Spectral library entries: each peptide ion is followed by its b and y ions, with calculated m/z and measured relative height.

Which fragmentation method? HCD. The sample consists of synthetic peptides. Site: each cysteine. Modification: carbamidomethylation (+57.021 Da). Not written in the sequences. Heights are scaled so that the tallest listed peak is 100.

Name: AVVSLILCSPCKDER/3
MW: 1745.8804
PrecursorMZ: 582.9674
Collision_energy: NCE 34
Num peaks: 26
171.113 86 b2+
175.119 18 y1+
270.181 12 b3+
304.162 100 y2+
354.161 2 y5++
357.213 6 b4+
402.687 12 y6++
419.188 8 y3+
446.203 10 y7++
470.297 2 b5+
526.218 30 y8++
547.283 5 y4+
582.760 51 y9++
639.302 39 y10++
695.844 18 y11++
707.314 6 y5+
739.361 37 y12++
788.895 20 y13++
804.367 53 y6+
838.429 1 y14++
891.399 49 y7+
1051.430 60 y8+
1164.514 45 y9+
1277.598 9 y10+
1390.682 1 y11+
1477.714 1 y12+

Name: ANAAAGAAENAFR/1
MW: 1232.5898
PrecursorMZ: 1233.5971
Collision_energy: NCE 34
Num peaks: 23
175.119 93 y1+
186.087 19 b2+
257.124 40 b3+
322.187 19 y2+
328.162 27 b4+
393.224 24 y3+
399.199 12 b5+
456.220 24 b6+
507.267 100 y4+
527.257 29 b7+
598.294 16 b8+
636.310 12 y5+
707.347 12 y6+
727.337 15 b9+
778.384 12 y7+
835.406 17 y8+
841.380 7 b10+
906.443 14 y9+
912.417 17 b11+
977.480 12 y10+
1048.517 12 y11+
1059.485 3 b12+
1162.560 4 y12+

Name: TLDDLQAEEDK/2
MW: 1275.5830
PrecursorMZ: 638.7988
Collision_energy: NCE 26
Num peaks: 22
147.113 1 y1+
215.139 34 b2+
262.140 4 y2+
330.166 9 b3+
391.182 4 y3+
416.706 1 y7++
445.193 7 b4+
520.225 6 y4+
531.733 1 y9++
558.277 3 b5+
588.275 4 y10++
591.262 18 y5+
686.336 2 b6+
719.321 17 y6+
757.373 2 b7+
832.405 10 y7+
886.415 1 b8+
947.432 15 y8+
1015.458 1 b9+
1062.459 100 y9+
1130.485 1 b10+
1175.543 3 y10+

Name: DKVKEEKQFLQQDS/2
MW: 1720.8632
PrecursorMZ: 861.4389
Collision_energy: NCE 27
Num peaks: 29
106.050 2 y1+
221.077 6 y2+
244.129 25 b2+
343.198 33 b3+
349.135 31 y3+
471.293 11 b4+
477.194 20 y4+
566.803 4 b9++
590.278 10 y5+
600.335 11 b5+
623.346 8 b10++
687.375 37 b11++
690.344 9 y11++
729.378 17 b6+
737.346 8 y6+
739.878 16 y12++
751.404 58 b12++
803.925 32 y13++
808.918 100 b13++
857.473 17 b7+
865.405 8 y7+
985.531 14 b8+
993.500 9 y8+
1122.543 12 y9+
1132.600 13 b9+
1245.684 26 b10+
1251.585 12 y10+
1373.742 16 b11+
1379.680 12 y11+